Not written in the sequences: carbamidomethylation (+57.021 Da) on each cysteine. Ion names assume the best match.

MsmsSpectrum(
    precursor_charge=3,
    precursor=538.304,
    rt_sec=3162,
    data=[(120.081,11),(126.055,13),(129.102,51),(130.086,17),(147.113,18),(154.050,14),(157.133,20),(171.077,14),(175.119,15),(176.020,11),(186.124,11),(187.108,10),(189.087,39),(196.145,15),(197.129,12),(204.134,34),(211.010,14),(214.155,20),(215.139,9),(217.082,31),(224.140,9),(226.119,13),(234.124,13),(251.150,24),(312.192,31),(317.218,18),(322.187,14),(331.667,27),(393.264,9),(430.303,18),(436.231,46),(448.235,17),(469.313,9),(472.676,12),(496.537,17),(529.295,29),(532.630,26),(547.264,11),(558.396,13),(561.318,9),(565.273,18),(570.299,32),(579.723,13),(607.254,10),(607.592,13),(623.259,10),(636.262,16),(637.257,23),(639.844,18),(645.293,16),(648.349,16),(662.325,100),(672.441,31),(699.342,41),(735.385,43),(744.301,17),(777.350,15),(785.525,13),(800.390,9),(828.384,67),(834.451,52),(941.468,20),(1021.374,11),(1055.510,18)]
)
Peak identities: 147.113 (y1), 204.134 (y2), 317.218 (y3), 430.303 (y4), 558.396 (y5), 672.441 (y6), 785.525 (y7), 393.264 (y7 2+), 570.299 (b5), 699.342 (b6), 828.384 (b7), 941.468 (b8), 1055.510 (b9), 129.102 (y1-H2O), 130.086 (y1-NH3), 186.124 (y2-H2O), 187.108 (y2-NH3), 639.844 (b11-H2O 2+), 157.133 (a2), 800.390 (a7), 532.630 (prec-NH3 3+), 469.313 (int. LNKL)
Top hit: AIRNDEELNKLLGK
Estimated confidence: almost certain, 99%
Modifications: none
Formula: C69H121N21O23
Theoretical neutral mass: 1611.8944 Da
Order not fixed by the main ion series: A1-D5

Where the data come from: Species of origin: Homo sapiens. Sample details: material: lung tissue; clinical group: adjacent non-malignant lung tissue; method: nanoLC-MS/MS, Q Exactive Plus, data-dependent, label-free. MS2 fragmentation method: HCD.